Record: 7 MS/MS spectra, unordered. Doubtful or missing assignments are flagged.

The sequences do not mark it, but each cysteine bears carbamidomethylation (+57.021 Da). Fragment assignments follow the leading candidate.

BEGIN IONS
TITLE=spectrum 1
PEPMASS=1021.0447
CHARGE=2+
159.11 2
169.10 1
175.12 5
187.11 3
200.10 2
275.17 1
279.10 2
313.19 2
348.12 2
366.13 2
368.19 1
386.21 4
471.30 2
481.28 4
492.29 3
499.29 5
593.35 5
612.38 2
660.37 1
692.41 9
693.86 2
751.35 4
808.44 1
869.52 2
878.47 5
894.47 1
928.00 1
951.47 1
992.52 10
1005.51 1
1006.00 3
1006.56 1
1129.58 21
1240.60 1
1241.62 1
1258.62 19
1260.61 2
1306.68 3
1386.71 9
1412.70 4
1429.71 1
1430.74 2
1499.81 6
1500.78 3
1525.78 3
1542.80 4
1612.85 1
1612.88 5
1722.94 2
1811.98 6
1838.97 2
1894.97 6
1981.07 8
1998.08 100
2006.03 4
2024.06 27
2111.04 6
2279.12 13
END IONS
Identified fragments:
1129.58 → y10
1258.62 → y11
992.52 → y9
692.41 → y6
499.29 → b5
878.47 → y8
593.35 → y5
175.12 → y1
1542.80 → y13
481.28 → b5-H2O
386.21 → b4
1412.70 → y12-NH3
1525.78 → y13-NH3
187.11 → b2
492.29 → y4
159.11 → a2
1430.74 → b13-H2O
612.38 → b6
313.19 → internal AQL
471.30 → a5
928.00 → y16(2+)
1429.71 → y12
169.10 → b2-H2O
368.19 → b4-H2O
Top hit: SVAQLLK(carb)EHNADVTGFIR
Confidence in the match: 90%
Alternatives: none found
Calculated mass: 2040.0752 Da | Precursor mass error: -0.2 ppm | Intensity explained: 34% | From protein: Elongation factor Ts (tsf, A0ABD0BS32) | Order taken from the database: S1-V2, A3-Q4, A11-D12, G15-I17

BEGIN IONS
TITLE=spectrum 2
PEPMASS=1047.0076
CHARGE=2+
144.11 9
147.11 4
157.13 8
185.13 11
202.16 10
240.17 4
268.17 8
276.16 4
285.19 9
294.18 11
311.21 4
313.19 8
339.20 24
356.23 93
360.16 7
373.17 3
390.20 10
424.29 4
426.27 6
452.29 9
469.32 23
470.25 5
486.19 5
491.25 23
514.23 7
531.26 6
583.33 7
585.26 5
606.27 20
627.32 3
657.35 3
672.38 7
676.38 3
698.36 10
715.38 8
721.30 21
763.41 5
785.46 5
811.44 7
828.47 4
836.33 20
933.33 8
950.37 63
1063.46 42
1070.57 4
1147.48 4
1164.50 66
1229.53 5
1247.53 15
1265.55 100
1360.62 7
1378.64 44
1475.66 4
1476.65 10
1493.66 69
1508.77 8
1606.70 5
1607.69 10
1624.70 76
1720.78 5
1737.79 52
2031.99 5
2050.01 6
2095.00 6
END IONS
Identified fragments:
1265.55 → y11
356.23 → b3
1624.70 → y14
1493.66 → y13
1164.50 → y10
950.37 → y8
1737.79 → y15
1378.64 → y12
1063.46 → y9
339.20 → b3-NH3
469.32 → b4
491.25 → y4
721.30 → y6
606.27 → y5
836.33 → y7
1247.53 → y11-H2O
185.13 → b2
698.36 → b6-NH3
1607.69 → y14-NH3
390.20 → y3
1476.65 → y13-NH3
285.19 → internal LK(carb)
452.29 → b4-NH3
157.13 → a2
715.38 → b6
811.44 → b7-NH3
583.33 → b5-NH3
360.16 → internal LMD
1360.62 → y12-H2O
531.26 → internal K(carb)LMD
1606.70 → y14-H2O
1475.66 → y13-H2O
1147.48 → y10-NH3
828.47 → b7
147.11 → y1
276.16 → y2
373.17 → y3-NH3
Top hit: ALK(carb)LMDLTTLNDDDTNEK
Confidence in the match: 90%
Alternatives: none found
Calculated mass: 2091.9994 Da | Precursor mass error: +0.6 ppm | Intensity explained: 85% | Order taken from the database: A1-L2

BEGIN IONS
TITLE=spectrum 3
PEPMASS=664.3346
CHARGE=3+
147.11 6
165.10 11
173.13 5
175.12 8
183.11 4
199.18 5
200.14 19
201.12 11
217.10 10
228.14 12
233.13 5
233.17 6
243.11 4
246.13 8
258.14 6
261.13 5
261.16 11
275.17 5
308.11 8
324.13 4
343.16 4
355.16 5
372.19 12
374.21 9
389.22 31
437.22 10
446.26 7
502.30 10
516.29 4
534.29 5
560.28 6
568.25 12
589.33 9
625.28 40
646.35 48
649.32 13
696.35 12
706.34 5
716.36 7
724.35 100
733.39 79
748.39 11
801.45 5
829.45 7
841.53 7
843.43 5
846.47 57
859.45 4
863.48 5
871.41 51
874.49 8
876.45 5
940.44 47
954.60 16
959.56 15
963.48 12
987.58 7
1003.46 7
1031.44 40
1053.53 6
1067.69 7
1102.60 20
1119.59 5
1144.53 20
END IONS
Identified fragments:
724.35 → b7
733.39 → y7
846.47 → y8
871.41 → b8
646.35 → y6
625.28 → b6
1031.44 → b9
389.22 → y3
1144.53 → b10
200.14 → internal IN-CO
959.56 → y9
696.35 → a7
372.19 → y3-NH3
228.14 → internal IN
568.25 → b5
201.12 → internal LS
502.30 → y4
437.22 → b4
589.33 → y5
308.11 → internal FC
829.45 → y8-NH3
716.36 → y7-NH3
147.11 → y1
258.14 → y2-NH3
173.13 → internal LS-CO
275.17 → y2
1119.59 → y10
706.34 → b7-H2O
183.11 → internal LS-H2O
324.13 → b3
243.11 → internal NQ
Top hit: HADLMGVFCILSGSINQK isolated at M+1
Confidence in the match: 50%
Alternatives: HADLMGVFCILSGSLNQK isolated at M+1 (prob. 50%)
These differ only by I and L, which have the same mass.

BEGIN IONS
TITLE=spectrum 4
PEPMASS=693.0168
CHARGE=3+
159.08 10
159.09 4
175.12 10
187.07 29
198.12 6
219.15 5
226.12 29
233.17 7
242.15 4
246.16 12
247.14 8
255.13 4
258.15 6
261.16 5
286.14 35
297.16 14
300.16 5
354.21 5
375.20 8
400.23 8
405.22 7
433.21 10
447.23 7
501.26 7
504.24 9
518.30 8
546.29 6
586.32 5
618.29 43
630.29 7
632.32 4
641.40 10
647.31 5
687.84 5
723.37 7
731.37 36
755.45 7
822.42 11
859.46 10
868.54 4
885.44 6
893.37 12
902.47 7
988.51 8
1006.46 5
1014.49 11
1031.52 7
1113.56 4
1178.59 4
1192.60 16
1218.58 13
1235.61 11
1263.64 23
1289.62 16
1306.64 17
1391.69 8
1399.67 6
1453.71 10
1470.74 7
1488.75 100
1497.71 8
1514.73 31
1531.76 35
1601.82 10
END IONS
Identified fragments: none
Top hit: not identified

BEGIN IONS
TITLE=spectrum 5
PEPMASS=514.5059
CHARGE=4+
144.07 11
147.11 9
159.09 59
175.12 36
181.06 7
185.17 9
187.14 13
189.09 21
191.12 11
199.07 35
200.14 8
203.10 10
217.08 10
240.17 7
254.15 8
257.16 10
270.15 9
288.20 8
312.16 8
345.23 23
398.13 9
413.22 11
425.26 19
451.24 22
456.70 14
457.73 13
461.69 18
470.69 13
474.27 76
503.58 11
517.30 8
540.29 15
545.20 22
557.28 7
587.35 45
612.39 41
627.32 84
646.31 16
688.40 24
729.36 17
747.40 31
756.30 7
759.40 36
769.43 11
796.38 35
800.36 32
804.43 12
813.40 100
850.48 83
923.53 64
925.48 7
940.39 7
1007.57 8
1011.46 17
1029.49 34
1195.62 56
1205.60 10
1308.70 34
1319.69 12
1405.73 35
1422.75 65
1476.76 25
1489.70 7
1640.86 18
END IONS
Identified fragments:
1422.75 → y13
1195.62 → y11
1405.73 → y13-NH3
1308.70 → y12
747.40 → y14(2+)
1476.76 → y14-NH3
545.20 → b6-NH3
1640.86 → y15
729.36 → y7
413.22 → y3
398.13 → b5-NH3
147.11 → y1
925.48 → y9
Top hit: NN(deam)GGAFANINRPVSGATHEK
Confidence in the match: 90%
Alternatives: none found
Calculated mass: 2053.9930 Da | Precursor mass error: +0.7 ppm | Intensity explained: 22% | Order taken from the database: N1-A5, N10-R11, P12-V13, S14-T17, H18-E19

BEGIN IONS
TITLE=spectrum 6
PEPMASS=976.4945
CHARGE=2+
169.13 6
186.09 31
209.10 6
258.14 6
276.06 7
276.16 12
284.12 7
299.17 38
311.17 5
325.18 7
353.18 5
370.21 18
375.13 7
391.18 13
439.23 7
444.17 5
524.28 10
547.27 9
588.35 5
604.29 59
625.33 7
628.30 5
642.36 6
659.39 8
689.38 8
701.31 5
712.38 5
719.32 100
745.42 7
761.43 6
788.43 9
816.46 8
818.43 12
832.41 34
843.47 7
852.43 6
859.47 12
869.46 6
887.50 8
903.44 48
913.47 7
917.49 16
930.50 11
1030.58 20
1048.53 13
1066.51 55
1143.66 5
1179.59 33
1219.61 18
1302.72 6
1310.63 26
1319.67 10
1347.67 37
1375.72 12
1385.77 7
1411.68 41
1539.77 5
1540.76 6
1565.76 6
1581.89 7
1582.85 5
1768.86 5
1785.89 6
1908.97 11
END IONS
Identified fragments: none
Top hit: no confident match

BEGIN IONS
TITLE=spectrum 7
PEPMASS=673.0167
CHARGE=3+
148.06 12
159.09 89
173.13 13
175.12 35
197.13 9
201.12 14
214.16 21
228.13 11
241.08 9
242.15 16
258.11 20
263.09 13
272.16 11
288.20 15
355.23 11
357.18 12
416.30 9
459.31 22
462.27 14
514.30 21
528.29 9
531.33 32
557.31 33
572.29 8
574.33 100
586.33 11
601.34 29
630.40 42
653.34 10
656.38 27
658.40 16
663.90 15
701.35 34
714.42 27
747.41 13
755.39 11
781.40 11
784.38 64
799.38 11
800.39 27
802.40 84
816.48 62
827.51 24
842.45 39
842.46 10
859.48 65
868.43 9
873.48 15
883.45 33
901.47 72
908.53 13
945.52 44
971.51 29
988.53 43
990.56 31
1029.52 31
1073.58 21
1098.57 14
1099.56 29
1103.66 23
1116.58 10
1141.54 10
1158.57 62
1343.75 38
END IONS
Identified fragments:
574.33 → y4
159.09 → Imm-W
802.40 → b7
901.47 → b8
859.48 → y6
784.38 → b7-H2O
1158.57 → b10
988.53 → y7
842.45 → y6-NH3
175.12 → y1
701.35 → b6
557.31 → y4-NH3
883.45 → b8-H2O
1029.52 → b9
971.51 → y7-NH3
1099.56 → y8-NH3
656.38 → y5-NH3
459.31 → y3
258.11 → internal QE
873.48 → a8
288.20 → y2
1098.57 → y8-H2O
201.12 → internal TV
173.13 → internal TV-CO
357.18 → internal VQE
586.33 → b5
228.13 → internal LN
1116.58 → y8
1141.54 → b10-NH3
572.29 → internal WVDK(carb)
Top hit: KLNTEDTVQEWVDK(carb)IR
Confidence in the match: 90%
Alternatives: none found
Calculated mass: 2016.0276 Da | Precursor mass error: +0.3 ppm | Intensity explained: 61% | From protein: Tyrosine--tRNA ligase (tyrS, A0AB37VG51) | Order taken from the database: K1-E5, W11-V12

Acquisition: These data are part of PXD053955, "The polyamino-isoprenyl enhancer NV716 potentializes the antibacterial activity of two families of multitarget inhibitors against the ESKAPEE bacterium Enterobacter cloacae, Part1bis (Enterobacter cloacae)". The sample analysed here came from Enterobacter cloacae. Proteins were digested with trypsin. Acquisition instrument: Q Exactive Plus. Peaks come from MaxQuant's processed lists, in which most multiply charged fragments are given as 1+.